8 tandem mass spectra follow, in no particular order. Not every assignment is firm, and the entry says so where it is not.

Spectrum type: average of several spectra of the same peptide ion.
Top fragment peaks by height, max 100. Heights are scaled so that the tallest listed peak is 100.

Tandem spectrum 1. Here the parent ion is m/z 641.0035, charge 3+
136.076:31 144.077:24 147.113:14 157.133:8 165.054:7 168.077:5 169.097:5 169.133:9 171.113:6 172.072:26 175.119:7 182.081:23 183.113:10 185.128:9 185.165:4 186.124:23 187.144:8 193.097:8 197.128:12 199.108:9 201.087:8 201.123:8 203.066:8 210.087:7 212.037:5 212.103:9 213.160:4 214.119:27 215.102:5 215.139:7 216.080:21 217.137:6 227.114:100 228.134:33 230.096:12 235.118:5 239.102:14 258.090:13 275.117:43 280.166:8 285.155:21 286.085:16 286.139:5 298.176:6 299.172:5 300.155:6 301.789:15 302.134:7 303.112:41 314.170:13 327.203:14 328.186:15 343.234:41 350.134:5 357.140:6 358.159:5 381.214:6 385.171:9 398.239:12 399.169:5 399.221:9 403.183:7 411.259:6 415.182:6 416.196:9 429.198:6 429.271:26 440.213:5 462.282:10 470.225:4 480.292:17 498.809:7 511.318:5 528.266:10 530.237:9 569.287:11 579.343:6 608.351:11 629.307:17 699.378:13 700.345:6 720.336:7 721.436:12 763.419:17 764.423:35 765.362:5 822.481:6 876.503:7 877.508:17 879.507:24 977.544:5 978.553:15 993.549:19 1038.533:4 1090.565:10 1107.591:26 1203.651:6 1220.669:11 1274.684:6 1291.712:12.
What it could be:
#1 [+42.0106]-NM[+15.9949]INVALNNGTLQHPVK, 99%
Modified residues: acetylation on the N-terminus and oxidation on M2
Order not shown by the fragments: N1-V5, P15-V16
Peak assignments: [(147.11, "y1"), (286.09, "b2-H2O"), (343.23, "y3"), (399.17, "b3-H2O"), (462.28, "y4-H2O"), (480.29, "y4"), (608.35, "y5"), (721.44, "y6"), (822.48, "y7"), (879.51, "y8"), (993.55, "y9"), (1090.57, "y10-NH3"), (1107.59, "y10"), (1203.65, "y11-NH3"), (1220.67, "y11"), (1274.68, "y12-NH3"), (1291.71, "y12")]

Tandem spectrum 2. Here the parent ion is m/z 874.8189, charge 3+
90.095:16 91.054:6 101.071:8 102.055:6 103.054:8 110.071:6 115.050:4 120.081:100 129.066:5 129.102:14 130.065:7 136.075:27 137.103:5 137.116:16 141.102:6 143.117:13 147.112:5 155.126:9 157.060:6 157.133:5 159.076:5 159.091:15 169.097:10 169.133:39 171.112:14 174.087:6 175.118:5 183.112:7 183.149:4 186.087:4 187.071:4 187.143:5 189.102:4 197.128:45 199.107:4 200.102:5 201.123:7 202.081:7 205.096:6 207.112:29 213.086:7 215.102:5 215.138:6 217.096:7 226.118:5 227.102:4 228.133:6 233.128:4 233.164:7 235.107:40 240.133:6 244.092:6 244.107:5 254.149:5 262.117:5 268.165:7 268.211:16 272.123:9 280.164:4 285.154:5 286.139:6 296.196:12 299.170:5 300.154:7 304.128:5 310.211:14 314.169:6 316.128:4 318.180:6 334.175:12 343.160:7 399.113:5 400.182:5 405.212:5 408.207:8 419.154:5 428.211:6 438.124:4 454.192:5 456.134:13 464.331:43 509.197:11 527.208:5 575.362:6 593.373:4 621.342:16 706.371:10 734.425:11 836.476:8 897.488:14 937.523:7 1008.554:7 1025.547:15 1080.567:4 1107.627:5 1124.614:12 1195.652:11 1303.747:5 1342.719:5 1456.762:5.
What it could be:
#1 SFVAQGVDAIFIAPVVATGWEPVLK[+8.0142], 99%
Modified residues: a heavy SILAC label on K25
Order not shown by the fragments: S1-F2, Q5-A13, P14-V15, G19-W20, P22-V23
Peak assignments: [(101.07, "imm Q"), (102.06, "imm E"), (120.08, "imm F"), (137.12, "y1-H2O"), (155.13, "y1"), (159.09, "imm W"), (207.11, "a2"), (217.10, "b2-H2O"), (235.11, "b2"), (268.17, "internal APV"), (268.21, "y2"), (272.12, "internal GVD"), (285.15, "internal QGV"), (286.14, "internal VDA"), (296.20, "internal PVV"), (299.17, "internal VAQ"), (300.15, "internal DAI"), (310.21, "internal PVL"), (318.18, "internal FVA"), (334.18, "b3"), (343.16, "internal GVDA"), (400.18, "internal QGVD"), (405.21, "b4"), (464.33, "y4"), (575.36, "y5-H2O"), (593.37, "y5"), (836.48, "y7"), (937.52, "y8"), (1008.55, "y9"), (1107.63, "y10"), (1303.75, "y12")]

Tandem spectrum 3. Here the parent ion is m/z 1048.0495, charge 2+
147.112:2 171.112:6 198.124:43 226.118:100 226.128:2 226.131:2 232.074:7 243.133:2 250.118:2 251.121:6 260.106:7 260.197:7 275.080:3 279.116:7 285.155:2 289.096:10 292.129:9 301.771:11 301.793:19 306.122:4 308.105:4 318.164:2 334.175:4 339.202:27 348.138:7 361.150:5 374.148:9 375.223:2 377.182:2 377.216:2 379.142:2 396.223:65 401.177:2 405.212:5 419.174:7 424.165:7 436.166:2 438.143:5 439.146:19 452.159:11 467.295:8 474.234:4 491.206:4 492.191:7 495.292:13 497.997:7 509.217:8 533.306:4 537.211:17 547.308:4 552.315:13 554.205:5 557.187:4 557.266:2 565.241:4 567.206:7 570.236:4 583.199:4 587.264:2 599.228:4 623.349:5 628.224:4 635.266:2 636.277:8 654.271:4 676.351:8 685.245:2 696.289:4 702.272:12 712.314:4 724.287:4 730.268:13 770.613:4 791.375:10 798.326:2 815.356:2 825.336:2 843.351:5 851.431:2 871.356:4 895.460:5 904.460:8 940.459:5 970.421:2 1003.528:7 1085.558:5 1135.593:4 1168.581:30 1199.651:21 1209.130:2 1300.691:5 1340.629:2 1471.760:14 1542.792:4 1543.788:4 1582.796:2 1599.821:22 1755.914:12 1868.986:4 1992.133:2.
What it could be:
#1 [+58.0055]-PAIGVGAGNTPVVIDETADIK, 99%
Modified residues: carboxymethylation on the N-terminus
Order not shown by the fragments: P1-A2, G4-V5, G8-N9, P11-V12, T17-A18
Peak assignments: [(147.11, "y1"), (260.20, "y2"), (375.22, "y3"), (547.31, "y5"), (676.35, "y6"), (791.38, "y7"), (904.46, "y8"), (1003.53, "y9"), (1199.65, "y11"), (1300.69, "y12"), (1471.76, "y14"), (1542.79, "y15"), (1543.79, "y15 isotope"), (1582.80, "y16-NH3"), (1599.82, "y16"), (1755.91, "y18"), (1868.99, "y19")]

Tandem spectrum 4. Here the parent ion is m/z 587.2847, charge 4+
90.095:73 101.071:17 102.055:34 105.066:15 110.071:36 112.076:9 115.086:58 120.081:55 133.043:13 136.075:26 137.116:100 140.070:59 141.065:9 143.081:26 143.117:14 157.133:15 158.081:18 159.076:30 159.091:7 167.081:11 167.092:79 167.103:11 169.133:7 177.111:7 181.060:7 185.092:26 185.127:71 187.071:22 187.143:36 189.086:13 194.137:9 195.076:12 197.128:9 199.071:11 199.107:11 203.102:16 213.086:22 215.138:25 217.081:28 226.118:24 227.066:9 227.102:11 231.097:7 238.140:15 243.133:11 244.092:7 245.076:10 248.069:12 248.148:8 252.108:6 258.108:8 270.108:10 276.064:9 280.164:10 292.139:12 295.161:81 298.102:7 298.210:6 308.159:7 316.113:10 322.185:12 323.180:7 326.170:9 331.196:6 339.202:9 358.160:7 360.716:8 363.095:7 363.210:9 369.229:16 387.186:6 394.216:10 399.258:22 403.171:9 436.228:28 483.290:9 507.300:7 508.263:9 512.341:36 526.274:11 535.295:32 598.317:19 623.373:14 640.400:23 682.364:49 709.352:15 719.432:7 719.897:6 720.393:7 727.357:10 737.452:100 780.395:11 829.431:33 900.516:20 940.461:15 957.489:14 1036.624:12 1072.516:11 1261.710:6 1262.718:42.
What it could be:
#1 AASEAVKDAALSC[+57.0215]DQFFVNHR[+10.0083], 90%
Modified residues: carbamidomethylation on C13 and a heavy SILAC label on R21
Order not shown by the fragments: S3-C13
Peak assignments: [(101.07, "imm Q"), (102.06, "imm E"), (110.07, "imm H"), (115.09, "a2"), (120.08, "imm F"), (133.04, "imm C(cam)"), (143.08, "b2"), (185.13, "y1"), (258.11, "internal DAA"), (322.19, "y2"), (363.10, "internal SC[+57.0215]D"), (387.19, "internal SEAV"), (394.22, "internal FFV"), (436.23, "y3"), (535.30, "y4"), (682.36, "y5"), (829.43, "y6"), (940.46, "y7-NH3"), (957.49, "y7"), (1072.52, "y8")]

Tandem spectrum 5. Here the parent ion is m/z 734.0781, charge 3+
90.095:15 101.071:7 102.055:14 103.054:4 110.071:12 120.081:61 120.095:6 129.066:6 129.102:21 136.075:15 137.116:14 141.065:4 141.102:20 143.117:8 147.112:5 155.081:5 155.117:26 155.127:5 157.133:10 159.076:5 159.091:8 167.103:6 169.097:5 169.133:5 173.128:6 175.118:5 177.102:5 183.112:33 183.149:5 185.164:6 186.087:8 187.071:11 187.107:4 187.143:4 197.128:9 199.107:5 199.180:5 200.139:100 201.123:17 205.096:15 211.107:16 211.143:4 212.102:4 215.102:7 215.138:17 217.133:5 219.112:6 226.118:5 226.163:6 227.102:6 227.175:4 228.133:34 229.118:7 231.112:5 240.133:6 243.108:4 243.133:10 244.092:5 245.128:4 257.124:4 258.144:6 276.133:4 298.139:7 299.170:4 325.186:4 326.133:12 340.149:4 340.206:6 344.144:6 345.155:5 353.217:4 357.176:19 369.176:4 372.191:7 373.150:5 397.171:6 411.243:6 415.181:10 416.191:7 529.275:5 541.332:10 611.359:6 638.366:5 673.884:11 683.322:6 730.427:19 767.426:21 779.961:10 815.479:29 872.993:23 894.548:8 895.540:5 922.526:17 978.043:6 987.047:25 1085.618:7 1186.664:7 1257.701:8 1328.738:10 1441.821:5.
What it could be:
#1 NIEVDAVIAATGLR[+10.0083]PETALAR[+10.0083], 99%
Modified residues: a heavy SILAC label on R14 and a heavy SILAC label on R21
Order not shown by the fragments: N1-I2, A10-R14, P15-E16, T17-R21
Peak assignments: [(102.06, "imm E"), (200.14, "a2"), (211.11, "b2-NH3"), (228.13, "b2"), (326.13, "internal EVD-H2O"), (340.15, "b3-NH3"), (344.14, "internal EVD"), (357.18, "b3"), (415.18, "internal EVDA"), (541.33, "y5"), (638.37, "y12++"), (673.88, "y13++"), (730.43, "y14++"), (767.43, "y7"), (779.96, "y15++"), (815.48, "y16++"), (872.99, "y17++"), (922.53, "y18++"), (978.04, "y19-H2O++"), (987.05, "y19++")]

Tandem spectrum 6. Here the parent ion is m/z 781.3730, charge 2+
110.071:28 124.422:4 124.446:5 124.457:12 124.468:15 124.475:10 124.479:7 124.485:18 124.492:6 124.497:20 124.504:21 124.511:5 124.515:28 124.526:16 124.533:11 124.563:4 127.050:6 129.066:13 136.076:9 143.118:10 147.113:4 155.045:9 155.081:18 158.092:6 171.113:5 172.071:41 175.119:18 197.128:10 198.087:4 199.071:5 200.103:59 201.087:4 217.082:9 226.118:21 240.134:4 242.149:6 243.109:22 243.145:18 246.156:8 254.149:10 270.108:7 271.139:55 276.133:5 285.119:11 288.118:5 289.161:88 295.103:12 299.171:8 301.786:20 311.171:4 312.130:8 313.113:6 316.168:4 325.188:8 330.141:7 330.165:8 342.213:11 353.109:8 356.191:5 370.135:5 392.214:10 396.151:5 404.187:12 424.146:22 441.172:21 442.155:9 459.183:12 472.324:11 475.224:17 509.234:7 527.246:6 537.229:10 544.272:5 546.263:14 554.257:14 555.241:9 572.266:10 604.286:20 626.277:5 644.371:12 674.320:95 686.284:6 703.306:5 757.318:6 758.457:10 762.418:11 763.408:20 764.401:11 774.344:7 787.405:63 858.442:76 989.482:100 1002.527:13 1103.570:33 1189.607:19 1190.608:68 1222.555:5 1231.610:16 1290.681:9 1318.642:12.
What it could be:
#1 GNASEIMASAGVANGGR, 99%
Modified residues: none
Order not shown by the fragments: G1-N2, S9-N14
Peak assignments: [(155.05, "b2-NH3"), (158.09, "y1-NH3"), (172.07, "b2"), (175.12, "y1"), (243.11, "b3"), (270.11, "internal ASE-H2O"), (288.12, "internal ASE"), (289.16, "y3"), (299.17, "internal AGVA"), (312.13, "b4-H2O"), (313.11, "b4-NH3"), (316.17, "internal IMA"), (330.14, "b4"), (330.17, "internal SEI"), (441.17, "b5-H2O"), (442.16, "b5-NH3"), (459.18, "b5"), (544.27, "a6"), (554.26, "b6-H2O"), (555.24, "b6-NH3"), (572.27, "b6"), (686.28, "b7-NH3"), (703.31, "b7"), (757.32, "b8-NH3"), (774.34, "b8"), (1103.57, "y12")]

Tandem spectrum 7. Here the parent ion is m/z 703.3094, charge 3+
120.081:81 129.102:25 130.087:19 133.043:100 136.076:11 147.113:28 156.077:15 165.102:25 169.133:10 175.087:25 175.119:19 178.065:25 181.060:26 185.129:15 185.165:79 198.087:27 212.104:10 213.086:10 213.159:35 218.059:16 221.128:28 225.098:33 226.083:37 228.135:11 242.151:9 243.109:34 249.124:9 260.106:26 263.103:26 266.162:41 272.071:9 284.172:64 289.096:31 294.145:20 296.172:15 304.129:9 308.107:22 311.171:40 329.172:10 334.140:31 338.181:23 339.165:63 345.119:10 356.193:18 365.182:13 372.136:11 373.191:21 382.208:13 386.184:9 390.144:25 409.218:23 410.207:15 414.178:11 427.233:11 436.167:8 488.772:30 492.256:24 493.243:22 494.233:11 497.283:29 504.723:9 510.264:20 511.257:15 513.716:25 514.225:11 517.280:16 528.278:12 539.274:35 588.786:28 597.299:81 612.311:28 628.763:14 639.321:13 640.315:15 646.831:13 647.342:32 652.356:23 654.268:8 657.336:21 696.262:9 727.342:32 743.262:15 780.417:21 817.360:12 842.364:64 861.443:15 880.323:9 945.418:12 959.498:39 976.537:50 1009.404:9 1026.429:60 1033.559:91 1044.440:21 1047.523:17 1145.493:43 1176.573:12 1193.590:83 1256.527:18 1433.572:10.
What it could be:
#1 QNLATFC[+57.0215]QTW[+15.9949]DDDNVHK, 99%
Modified residues: carbamidomethylation on C7 and oxidation on W10
Order not shown by the fragments: Q1-N2, C7-Q8, N14-V15
Peak assignments: [(120.08, "imm F"), (129.10, "y1-H2O"), (130.09, "y1-NH3"), (133.04, "imm C(cam)"), (147.11, "y1"), (225.10, "b2-H2O"), (226.08, "b2-NH3"), (243.11, "b2"), (266.16, "y2-H2O"), (284.17, "y2"), (338.18, "b3-H2O"), (339.17, "b3-NH3"), (356.19, "b3"), (372.14, "internal C[+57.0215]QT-H2O"), (390.14, "internal C[+57.0215]QT"), (409.22, "b4-H2O"), (410.21, "b4-NH3"), (427.23, "b4"), (436.17, "internal FC[+57.0215]Q"), (497.28, "y4"), (510.26, "b5-H2O"), (511.26, "b5-NH3"), (513.72, "y8-H2O++"), (514.23, "y8-H2O++ isotope"), (528.28, "b5"), (612.31, "y5"), (628.76, "y10-NH3++"), (657.34, "b6-H2O"), (727.34, "y6"), (817.36, "b7-H2O"), (842.36, "y7"), (945.42, "b8-H2O"), (1026.43, "y8-H2O"), (1044.44, "y8"), (1145.49, "y9"), (1256.53, "y10-NH3"), (1433.57, "y11")]

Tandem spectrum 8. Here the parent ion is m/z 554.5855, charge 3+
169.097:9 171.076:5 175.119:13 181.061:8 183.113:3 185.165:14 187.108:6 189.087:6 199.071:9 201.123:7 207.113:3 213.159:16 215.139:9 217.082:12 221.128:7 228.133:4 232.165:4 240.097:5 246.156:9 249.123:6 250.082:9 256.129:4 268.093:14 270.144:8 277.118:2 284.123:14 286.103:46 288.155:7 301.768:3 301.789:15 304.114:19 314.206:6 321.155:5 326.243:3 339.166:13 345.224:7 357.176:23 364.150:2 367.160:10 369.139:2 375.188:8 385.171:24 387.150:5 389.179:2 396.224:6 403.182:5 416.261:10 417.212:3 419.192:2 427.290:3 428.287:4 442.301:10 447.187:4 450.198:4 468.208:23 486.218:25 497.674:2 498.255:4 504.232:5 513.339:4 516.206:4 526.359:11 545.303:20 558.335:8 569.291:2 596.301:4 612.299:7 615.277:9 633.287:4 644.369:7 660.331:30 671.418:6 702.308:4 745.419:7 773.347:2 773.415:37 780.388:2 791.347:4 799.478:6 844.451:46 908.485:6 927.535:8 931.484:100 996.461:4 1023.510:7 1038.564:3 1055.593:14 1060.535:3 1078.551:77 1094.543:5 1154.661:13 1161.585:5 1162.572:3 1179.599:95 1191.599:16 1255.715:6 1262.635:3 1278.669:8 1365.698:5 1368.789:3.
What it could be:
#1 ES[+79.9663]SVTFSAIDEAVAR, 30%
#2 ESSVT[+79.9663]FSAIDEAVAR, 30%
#3 ESS[+79.9663]VTFSAIDEAVAR, 25%
#4 ESSVTFS[+79.9663]AIDEAVAR, 10%
Peak assignments (best match): [(169.10, "internal SV-H2O"), (175.12, "y1"), (183.11, "internal VT-H2O"), (187.11, "internal SV"), (199.07, "b2-H3PO4"), (201.12, "internal VT"), (221.13, "internal TF-CO"), (246.16, "y2"), (249.12, "internal TF"), (270.14, "internal SVT-H2O"), (286.10, "b3-H3PO4"), (288.16, "internal SVT"), (345.22, "y3"), (385.17, "b4-H3PO4"), (416.26, "y4"), (486.22, "b5-H3PO4"), (545.30, "y5"), (633.29, "b6-H3PO4"), (660.33, "y6"), (773.42, "y7"), (844.45, "y8"), (931.48, "y9"), (1060.54, "y10-H2O"), (1078.55, "y10"), (1161.59, "y11-H2O"), (1162.57, "y11-NH3"), (1179.60, "y11"), (1278.67, "y12"), (1365.70, "y13")]

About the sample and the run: Sample species: Escherichia coli. Method used for fragmentation: HCD.